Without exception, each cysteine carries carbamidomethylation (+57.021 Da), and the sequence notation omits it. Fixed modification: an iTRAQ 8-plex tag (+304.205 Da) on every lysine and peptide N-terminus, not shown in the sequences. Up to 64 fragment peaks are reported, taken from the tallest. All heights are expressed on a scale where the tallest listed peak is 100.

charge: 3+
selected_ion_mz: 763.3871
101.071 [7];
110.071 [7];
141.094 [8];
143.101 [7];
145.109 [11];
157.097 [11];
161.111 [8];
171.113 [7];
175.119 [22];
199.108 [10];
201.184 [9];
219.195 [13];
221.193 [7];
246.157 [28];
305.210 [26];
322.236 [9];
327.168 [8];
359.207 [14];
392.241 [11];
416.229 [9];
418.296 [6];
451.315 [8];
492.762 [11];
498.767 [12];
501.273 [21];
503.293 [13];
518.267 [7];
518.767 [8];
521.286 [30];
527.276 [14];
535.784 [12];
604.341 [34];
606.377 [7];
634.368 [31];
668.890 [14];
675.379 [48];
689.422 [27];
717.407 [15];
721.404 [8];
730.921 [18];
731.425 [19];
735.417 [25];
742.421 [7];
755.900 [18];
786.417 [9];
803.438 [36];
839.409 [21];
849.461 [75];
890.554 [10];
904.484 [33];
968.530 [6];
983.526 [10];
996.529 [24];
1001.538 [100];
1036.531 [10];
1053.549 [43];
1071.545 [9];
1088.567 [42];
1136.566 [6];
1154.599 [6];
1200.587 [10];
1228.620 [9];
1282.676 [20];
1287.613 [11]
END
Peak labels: 101.071: Q immonium, 171.113: int(PT-CO), 175.119: y1, 199.108: int(PT), 305.210: intact tag, 327.168: int(PTQ), 392.241: b1, 492.762: y9-NH3++, 501.273: y9++, 503.293: y4, 521.286: b2, 535.784: y10-H2O++, 604.341: y5, 606.377: a3, 634.368: b3, 675.379: y6, 717.407: b4-H2O, 735.417: b4, 786.417: y7-NH3, 803.438: y7, 849.461: b5, 904.484: y8, 968.530: a6, 983.526: y9-H2O, 996.529: b6, 1001.538: y9, 1036.531: b7-NH3, 1053.549: b7, 1071.545: y10-NH3, 1088.567: y10, 1200.587: b8, 1228.620: y12-CH4SO, 1287.613: b9
Best candidate: SELTNFGM(+15.99)SPTQATTNLR [secure, 99%]
Chemical formula: C89[13C]7H158N27[15N]O34S; Mass error: -1.2 ppm; Bond coverage: 15 of 17; Observed mass: 2287.139 Da

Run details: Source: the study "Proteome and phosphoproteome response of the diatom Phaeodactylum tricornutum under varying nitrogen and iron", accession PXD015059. Sample: Phaeodactylum tricornutum. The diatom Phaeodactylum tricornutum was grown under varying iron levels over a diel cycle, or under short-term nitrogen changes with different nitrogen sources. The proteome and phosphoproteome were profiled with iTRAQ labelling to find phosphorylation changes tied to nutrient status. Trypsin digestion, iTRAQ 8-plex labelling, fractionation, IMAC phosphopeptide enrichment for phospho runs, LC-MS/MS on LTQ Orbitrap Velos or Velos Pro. Recorded for this sample: material: cells. The digesting enzyme was trypsin. The data come from LTQ Orbitrap Velos.